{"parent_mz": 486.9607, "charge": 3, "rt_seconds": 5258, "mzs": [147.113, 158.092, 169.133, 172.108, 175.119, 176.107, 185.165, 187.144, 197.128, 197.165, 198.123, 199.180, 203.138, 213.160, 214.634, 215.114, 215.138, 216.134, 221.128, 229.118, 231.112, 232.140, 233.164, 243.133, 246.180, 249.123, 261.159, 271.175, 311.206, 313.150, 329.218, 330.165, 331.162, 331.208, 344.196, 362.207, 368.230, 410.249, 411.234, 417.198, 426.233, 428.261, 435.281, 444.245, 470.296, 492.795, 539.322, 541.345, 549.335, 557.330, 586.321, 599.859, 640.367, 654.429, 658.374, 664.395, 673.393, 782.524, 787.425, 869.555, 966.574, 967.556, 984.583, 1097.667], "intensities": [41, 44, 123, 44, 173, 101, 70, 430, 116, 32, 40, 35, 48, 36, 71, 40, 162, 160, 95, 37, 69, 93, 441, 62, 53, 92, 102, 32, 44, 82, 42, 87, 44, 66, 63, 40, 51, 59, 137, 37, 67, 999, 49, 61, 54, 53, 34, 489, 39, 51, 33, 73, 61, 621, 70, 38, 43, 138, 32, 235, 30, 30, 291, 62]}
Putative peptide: IFTLDSKLLPVGR [high]
Theoretical neutral mass: 1457.8606 Da
Precursor error: -0.2 ppm
Backbone bonds with an ion: 12 of 12
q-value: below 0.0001
Protein: Complement C3 (C3, A0A9L0RG95)
Neutral mass: 1457.860 Da
Stretches of unproven order: none
Annotation: 175.12: y1, 232.14: y2, 331.21: y3, 428.26: y4, 214.63: y4++, 541.35: y5, 271.18: y5++, 654.43: y6, 782.52: y7, 869.56: y8, 435.28: y8++, 984.58: y9, 492.80: y9++, 1097.67: y10, 549.34: y10++, 599.86: y11++, 673.39: y12++, 261.16: b2, 362.21: b3, 158.09: y1-NH3, 215.11: y2-NH3, 410.25: y4-H2O, 411.23: y4-NH3, 966.57: y9-H2O, 967.56: y9-NH3, 664.40: y12-H2O++, 344.20: b3-H2O, 233.16: a2, 169.13: int. PV-CO, 187.14: int. TL-CO, 197.13: int. PV, 198.12: int. SK-H2O, 215.14: int. TL, 216.13: int. SK, 221.13: int. FT-CO, 229.12: int. LD, 231.11: int. FT-H2O, 249.12: int. FT, 311.21: int. SKL-H2O, 313.15: int. DSK-H2O, 329.22: int. SKL, 330.17: int. TLD, 331.16: int. DSK, 417.20: int. TLDS, 444.25: int. LDSK

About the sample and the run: Derived from Equus caballus. The protein sample was treated with trypsin for digestion. How were the ions fragmented? By HCD.